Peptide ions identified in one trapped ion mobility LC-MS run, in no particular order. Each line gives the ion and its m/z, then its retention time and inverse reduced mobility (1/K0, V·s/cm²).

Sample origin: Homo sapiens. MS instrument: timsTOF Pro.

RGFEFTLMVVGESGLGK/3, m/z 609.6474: 80.9 min, 1/K0 0.918
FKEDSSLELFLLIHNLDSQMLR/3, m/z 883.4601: 102.5 min, 1/K0 1.119
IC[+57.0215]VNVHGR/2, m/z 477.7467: 20.1 min, 1/K0 0.807
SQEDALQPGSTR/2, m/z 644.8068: 34.1 min, 1/K0 0.937
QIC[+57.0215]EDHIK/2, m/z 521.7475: 14.9 min, 1/K0 0.853
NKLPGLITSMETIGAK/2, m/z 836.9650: 64.9 min, 1/K0 1.104
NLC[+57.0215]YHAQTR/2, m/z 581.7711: 15.6 min, 1/K0 0.896
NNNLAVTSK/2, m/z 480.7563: 16.9 min, 1/K0 0.816
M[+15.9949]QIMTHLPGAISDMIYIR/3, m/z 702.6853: 81.7 min, 1/K0 0.995
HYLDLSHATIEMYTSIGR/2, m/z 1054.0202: 71.1 min, 1/K0 1.237
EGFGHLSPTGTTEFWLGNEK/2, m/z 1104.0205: 71.0 min, 1/K0 1.244
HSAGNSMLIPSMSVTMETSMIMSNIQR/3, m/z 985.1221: 93.3 min, 1/K0 1.028
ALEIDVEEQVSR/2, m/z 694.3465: 53.5 min, 1/K0 0.980
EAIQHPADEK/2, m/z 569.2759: 9.8 min, 1/K0 0.867
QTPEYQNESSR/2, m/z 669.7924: 17.4 min, 1/K0 0.931
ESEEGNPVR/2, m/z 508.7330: 14.2 min, 1/K0 0.823
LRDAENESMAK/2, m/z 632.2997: 15.6 min, 1/K0 0.925
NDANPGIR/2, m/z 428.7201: 14.3 min, 1/K0 0.763
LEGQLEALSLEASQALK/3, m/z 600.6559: 81.6 min, 1/K0 0.897
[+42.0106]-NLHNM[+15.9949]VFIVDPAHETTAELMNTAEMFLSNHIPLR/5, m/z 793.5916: 101.1 min, 1/K0 1.087
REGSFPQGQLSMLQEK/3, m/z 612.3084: 51.1 min, 1/K0 0.857
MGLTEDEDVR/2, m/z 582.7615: 36.4 min, 1/K0 0.917
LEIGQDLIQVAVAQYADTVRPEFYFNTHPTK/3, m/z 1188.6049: 102.5 min, 1/K0 1.207
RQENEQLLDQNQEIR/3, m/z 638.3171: 35.1 min, 1/K0 0.846
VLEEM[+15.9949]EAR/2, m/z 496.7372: 29.1 min, 1/K0 0.834
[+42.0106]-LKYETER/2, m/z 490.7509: 46.0 min, 1/K0 0.841
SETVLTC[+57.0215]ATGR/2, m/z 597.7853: 32.4 min, 1/K0 0.903
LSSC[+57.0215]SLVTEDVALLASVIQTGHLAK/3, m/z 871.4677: 105.8 min, 1/K0 1.119
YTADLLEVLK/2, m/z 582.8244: 75.1 min, 1/K0 0.913
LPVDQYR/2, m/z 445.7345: 30.8 min, 1/K0 0.827
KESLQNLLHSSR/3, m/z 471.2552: 32.8 min, 1/K0 0.799
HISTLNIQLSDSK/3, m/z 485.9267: 44.5 min, 1/K0 0.818
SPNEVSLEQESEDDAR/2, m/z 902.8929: 37.2 min, 1/K0 1.087
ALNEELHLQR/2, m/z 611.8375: 36.3 min, 1/K0 0.961
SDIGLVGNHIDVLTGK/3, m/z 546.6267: 61.7 min, 1/K0 0.825
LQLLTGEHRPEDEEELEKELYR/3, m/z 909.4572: 59.4 min, 1/K0 1.058
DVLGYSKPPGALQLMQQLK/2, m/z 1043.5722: 78.9 min, 1/K0 1.219
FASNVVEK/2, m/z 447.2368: 24.8 min, 1/K0 0.801
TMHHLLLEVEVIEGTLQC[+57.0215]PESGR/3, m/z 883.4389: 80.6 min, 1/K0 0.992
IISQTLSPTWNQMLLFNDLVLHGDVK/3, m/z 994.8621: 102.6 min, 1/K0 1.050
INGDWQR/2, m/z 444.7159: 23.3 min, 1/K0 0.787